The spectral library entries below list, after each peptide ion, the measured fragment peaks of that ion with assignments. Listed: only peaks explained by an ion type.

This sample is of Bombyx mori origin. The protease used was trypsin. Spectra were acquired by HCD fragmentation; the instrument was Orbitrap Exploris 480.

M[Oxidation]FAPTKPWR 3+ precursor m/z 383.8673
120.081/64 imm. F
158.094/8 y1-NH3
175.119/53 y1
229.630/39 y3 2+
267.116/10 a2
295.111/9 b2
302.151/16 b3-CH4SO
327.202/8 internal-PTK
361.199/21 y2
362.534/10 parent-CH4SO 3+
392.728/29 y6 2+
399.204/5 b4-CH4SO
428.244/8 y7 2+
441.228/7 y3-NH3
458.252/100 y3
586.346/13 y4
687.397/21 y5
784.452/9 y6
How sure: secure

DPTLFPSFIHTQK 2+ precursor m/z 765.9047
171.114/8 internal-PT-CO
181.098/10 internal-PT-H2O
185.093/23 a2
187.145/44 internal-TL-CO
195.077/8 b2-H2O
199.108/10 internal-PT
213.088/18 b2
215.139/34 internal-TL
294.181/9 internal-PTL-H2O
296.125/100 b3-H2O
312.192/7 internal-PTL
314.135/71 b3
332.160/7 internal-FPS
376.219/10 y3
399.227/9 a4
409.208/44 b4-H2O
427.219/24 b4
495.270/12 y4-H2O
513.281/39 y4
546.294/8 a5
574.288/19 b5
582.302/14 internal-PSFIH
626.364/8 y5
683.355/8 internal-PSFIHT
773.424/6 y6
860.465/10 y7
939.499/19 y8-H2O
957.517/93 y8
1086.576/9 y9-H2O
1104.587/47 y9
1217.664/10 y10
1318.728/6 y11
How sure: secure

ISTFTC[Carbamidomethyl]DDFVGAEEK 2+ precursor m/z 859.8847
173.129/34 a2
183.113/27 b2-H2O
201.124/33 b2
221.129/59 internal-TF-CO
231.114/10 internal-TF-H2O
249.124/26 internal-TF
258.147/27 y2-H2O
262.087/10 internal-TC[Carbamidomethyl]
276.156/20 y2
284.161/68 b3-H2O
302.173/10 b3
387.194/20 y3-H2O
391.093/8 internal-C[Carbamidomethyl]DD
405.201/16 y3
419.196/14 internal-DFVG
476.237/17 y4
492.145/8 internal-TC[Carbamidomethyl]DD
533.257/100 y5
632.328/36 y6
700.309/13 y12-H2O 2+
750.810/18 y13-H2O 2+
779.393/33 y7
894.425/26 y8
1009.447/46 y9
1169.480/72 y10
1270.532/80 y11
1417.607/27 y12
1605.694/13 y14
How sure: secure